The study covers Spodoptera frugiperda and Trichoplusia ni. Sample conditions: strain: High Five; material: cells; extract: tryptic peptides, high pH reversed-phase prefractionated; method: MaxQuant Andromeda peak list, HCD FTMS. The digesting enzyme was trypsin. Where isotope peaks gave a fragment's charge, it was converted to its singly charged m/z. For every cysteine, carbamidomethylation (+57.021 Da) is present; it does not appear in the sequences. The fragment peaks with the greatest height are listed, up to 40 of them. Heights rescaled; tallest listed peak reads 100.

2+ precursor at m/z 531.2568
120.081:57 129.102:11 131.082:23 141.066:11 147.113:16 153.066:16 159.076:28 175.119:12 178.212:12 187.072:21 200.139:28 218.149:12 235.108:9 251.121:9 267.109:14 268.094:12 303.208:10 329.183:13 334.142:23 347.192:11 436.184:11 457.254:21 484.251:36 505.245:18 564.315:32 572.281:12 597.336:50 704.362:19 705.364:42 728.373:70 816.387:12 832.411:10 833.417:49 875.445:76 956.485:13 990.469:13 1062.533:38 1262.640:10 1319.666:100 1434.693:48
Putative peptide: ADFMLHEAK
Est. probability: 99%
Also possible: none
Elemental formula: C47H72N12O14S; Theoretical neutral mass: 1060.5012 Da; Matched intensity: 47%; Bond coverage: 8 of 8; Observed mass: 1060.499 Da
Identified fragments: y_1 147.113, y_2 218.149, y_3 347.192, y_4 484.251, y_5 597.336, y_6 728.373, y_7 875.445, y_8 990.469, b_2 187.072, b_3 334.142, y_1-H2O 129.102, y_2-H2O 200.139, y_3-H2O 329.183, a_2 159.076, internal HE 267.109, immonium F 120.081